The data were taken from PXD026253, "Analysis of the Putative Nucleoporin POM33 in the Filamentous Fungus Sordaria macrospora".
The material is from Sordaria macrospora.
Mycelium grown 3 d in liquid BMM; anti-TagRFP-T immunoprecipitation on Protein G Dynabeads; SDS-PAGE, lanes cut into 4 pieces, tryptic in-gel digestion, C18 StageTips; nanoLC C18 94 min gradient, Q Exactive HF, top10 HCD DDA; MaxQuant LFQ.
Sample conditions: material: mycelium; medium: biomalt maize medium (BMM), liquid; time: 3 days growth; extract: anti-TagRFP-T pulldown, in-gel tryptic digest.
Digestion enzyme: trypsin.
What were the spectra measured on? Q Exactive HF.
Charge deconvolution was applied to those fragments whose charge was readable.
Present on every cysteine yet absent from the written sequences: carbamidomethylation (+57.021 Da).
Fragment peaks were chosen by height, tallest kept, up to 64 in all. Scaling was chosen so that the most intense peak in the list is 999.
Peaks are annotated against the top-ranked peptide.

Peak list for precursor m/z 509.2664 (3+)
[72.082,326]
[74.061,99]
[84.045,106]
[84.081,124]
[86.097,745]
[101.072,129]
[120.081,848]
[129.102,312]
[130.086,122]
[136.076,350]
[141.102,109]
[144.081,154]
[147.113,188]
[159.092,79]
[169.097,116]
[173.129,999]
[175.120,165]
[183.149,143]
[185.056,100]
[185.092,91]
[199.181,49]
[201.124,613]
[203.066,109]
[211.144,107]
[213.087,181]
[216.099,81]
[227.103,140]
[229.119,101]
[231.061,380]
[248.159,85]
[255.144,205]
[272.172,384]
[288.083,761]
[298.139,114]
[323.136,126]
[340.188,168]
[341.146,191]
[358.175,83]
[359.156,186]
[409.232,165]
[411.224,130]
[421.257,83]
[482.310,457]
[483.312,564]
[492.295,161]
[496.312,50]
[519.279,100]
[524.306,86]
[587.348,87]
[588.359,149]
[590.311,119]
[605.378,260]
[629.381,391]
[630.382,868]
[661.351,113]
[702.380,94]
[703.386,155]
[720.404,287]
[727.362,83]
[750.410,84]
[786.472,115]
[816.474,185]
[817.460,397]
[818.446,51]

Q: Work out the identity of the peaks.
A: y1²⁺ = 74.061, imm(E-H2O) = 84.045, imm(K-NH3) = 84.081, imm(L/I) = 86.097, imm(F) = 120.081, y1-H2O = 129.102, y1-NH3 = 130.086, imm(Y) = 136.076, a2 = 141.102, y1 = 147.113, b2 = 169.097, y2 = 248.159, b3 = 298.139, internal-PEL = 340.188, b4 = 411.224, a5 = 496.312, b5 = 524.306, y6 = 727.362

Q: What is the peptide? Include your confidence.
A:
- APELIFGATNYTTK - 99%

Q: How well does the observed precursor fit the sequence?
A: Computed m/z 509.2681, giving -3.3 ppm error.

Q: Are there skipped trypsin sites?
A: No, none.

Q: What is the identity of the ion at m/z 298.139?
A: m/z 298.139 is due to b3, that is, the first 3 residues (APE), charge 1+.